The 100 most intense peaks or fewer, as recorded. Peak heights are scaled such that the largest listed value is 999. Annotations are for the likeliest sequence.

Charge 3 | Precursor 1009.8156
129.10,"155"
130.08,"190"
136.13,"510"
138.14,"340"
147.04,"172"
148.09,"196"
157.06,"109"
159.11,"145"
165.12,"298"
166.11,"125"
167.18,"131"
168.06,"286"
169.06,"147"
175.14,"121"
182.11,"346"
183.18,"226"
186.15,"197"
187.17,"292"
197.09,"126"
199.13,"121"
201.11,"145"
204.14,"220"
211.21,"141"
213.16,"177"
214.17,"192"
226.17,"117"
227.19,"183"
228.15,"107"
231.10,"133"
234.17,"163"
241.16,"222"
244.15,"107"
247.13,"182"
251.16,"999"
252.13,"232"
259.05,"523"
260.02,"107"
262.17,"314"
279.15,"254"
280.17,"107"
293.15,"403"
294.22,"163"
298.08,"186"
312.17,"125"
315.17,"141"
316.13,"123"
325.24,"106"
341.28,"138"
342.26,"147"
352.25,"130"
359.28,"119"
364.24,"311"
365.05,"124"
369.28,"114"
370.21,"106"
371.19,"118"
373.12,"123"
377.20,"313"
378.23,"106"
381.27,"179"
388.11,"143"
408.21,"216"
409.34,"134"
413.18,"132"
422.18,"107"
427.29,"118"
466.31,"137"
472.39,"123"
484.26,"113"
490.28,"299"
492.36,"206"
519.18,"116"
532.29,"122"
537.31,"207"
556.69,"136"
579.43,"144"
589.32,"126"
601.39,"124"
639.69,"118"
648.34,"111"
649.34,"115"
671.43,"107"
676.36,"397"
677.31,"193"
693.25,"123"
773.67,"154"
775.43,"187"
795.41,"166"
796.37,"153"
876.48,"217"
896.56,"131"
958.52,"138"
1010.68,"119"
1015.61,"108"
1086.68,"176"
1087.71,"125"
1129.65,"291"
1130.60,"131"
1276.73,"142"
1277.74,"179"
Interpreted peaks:
* 147.04 = y1
* 262.17 = y2
* 377.20 = y3
* 490.28 = y4
* 589.32 = y5
* 676.36 = y6
* 775.43 = y7
* 876.48 = y8
* 1086.68 = y10
* 251.16 = b2
* 364.24 = b3
* 492.36 = b4
* 579.43 = b5
* 795.41 = b7
* 958.52 = b8
* 1015.61 = b9
* 1129.65 = b10
* 129.10 = y1-H2O
* 130.08 = y1-NH3
* 244.15 = y2-H2O
* 136.13 = immonium Y
* 378.23 = y3 13C
* 677.31 = y6 13C
* 1087.71 = y10 13C
* 1130.60 = b10 13C
ID: LHLQSTDYGNFLANEAS(ph)PLTVSVIDDK (prob. 0.99)
Modifications: phosphorylation on S17
Chemical formula: C130H204N33O48P
Calculated mass: 3026.4274 Da
Mass error: -0.8 ppm
Matched intensity: 33%
Backbone bonds with an ion: 17 of 26
Protein's organism: Mus musculus
Neutral mass: 3026.425 Da

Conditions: The sample was obtained from Mus musculus. Acquired on Orbitrap Fusion Lumos. MS2 resolution: low (0.5 m/z tolerance).